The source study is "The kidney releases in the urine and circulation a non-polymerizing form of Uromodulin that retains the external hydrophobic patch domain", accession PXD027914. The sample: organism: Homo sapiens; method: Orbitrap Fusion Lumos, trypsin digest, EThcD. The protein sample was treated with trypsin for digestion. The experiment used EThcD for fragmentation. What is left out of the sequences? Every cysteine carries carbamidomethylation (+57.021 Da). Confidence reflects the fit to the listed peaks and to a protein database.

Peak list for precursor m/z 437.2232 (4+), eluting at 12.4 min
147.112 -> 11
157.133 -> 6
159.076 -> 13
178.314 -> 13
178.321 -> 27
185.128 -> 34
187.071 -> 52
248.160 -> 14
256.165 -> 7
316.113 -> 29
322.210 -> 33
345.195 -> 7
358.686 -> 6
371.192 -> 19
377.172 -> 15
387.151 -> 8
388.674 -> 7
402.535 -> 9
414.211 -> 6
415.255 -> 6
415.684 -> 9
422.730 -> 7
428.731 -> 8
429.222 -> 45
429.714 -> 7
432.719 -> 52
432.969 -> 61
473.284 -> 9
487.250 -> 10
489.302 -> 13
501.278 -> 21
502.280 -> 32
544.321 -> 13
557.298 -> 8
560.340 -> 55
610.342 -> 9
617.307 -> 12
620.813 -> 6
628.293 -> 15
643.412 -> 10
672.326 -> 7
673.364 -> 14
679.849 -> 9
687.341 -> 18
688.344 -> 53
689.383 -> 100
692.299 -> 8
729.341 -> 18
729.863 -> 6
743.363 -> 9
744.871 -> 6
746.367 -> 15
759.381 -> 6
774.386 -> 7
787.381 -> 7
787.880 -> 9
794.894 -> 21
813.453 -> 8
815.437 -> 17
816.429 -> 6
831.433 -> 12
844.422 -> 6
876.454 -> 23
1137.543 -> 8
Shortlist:
1) RDIHAHPELGNTETR (75%)
2) RDLHAHPELGNTETR (25%)
I/L variants: identical fragment masses.
Annotation for the first candidate: c7^2 = 422.730; parent-H2O^4 = 432.719; parent-NH3^4 = 432.969; c8^2 = 487.250; c5 = 610.342; b11^2 = 620.813; y12-H2O^2 = 672.326; c12^2 = 679.849; z13^2 = 729.863; z7 = 774.386; z14^2 = 787.381; z14^2 isotope = 787.880; c14^2 = 794.894; z10 = 1137.543
Looks chimeric with: LAADPGATR, charge 2, m/z 436.24; its peaks: b2 = 185.128; b3 = 256.165; b4 = 371.192; y5 = 501.278; y7 = 687.341